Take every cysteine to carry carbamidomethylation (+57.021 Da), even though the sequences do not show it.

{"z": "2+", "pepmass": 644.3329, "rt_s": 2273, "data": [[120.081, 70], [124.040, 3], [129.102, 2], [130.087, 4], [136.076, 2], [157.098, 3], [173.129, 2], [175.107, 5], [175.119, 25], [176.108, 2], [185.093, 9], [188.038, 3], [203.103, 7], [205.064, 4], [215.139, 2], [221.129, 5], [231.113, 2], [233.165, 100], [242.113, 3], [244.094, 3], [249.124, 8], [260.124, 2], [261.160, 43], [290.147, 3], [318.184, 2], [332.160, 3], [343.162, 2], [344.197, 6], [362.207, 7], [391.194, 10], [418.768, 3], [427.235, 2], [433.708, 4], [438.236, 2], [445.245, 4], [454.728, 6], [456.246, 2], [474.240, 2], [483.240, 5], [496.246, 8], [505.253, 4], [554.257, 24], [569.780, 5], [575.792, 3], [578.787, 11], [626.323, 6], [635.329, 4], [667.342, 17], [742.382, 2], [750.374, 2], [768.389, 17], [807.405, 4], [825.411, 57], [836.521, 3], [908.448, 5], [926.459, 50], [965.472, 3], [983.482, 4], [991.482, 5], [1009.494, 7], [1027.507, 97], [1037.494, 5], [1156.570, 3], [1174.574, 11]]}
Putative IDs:
1. LFTTGTLYTDR	0.99
Molecular formula: C58H90N14O19
Cleavages seen: 10 of 10
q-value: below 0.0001
From protein: Na(+)-translocating NADH-quinone reductase subunit A (nqrA, Q7N7F4)
Location: 251-261
Peak assignments: {"120.08": "imm(F)", "136.08": "imm(Y)", "175.11": "int(TT-CO)", "175.12": "y1", "185.09": "int(TT-H2O)", "203.10": "int(TT)", "215.14": "int(TL)", "221.13": "int(FT-CO)", "231.11": "int(FT-H2O)", "233.17": "a2", "242.11": "int(TTG-H2O)", "249.12": "int(FT)", "260.12": "int(TTG)", "261.16": "b2", "290.15": "y2", "344.20": "b3-H2O", "362.21": "b3", "391.19": "y3", "445.25": "b4-H2O", "454.73": "y8-H2O²⁺", "505.25": "y9-H2O²⁺", "554.26": "y4", "578.79": "y10-H2O²⁺", "635.33": "p-H2O²⁺", "667.34": "y5", "750.37": "y6-H2O", "768.39": "y6", "807.41": "y7-H2O", "825.41": "y7", "908.45": "y8-H2O", "926.46": "y8", "1009.49": "y9-H2O", "1027.51": "y9", "1156.57": "y10-H2O", "1174.57": "y10"}

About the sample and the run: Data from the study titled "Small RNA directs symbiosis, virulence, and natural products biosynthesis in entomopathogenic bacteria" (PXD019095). The origin of the sample is Photorhabdus laumondii. Digested with trypsin. The experiment used Q Exactive as its mass spectrometer.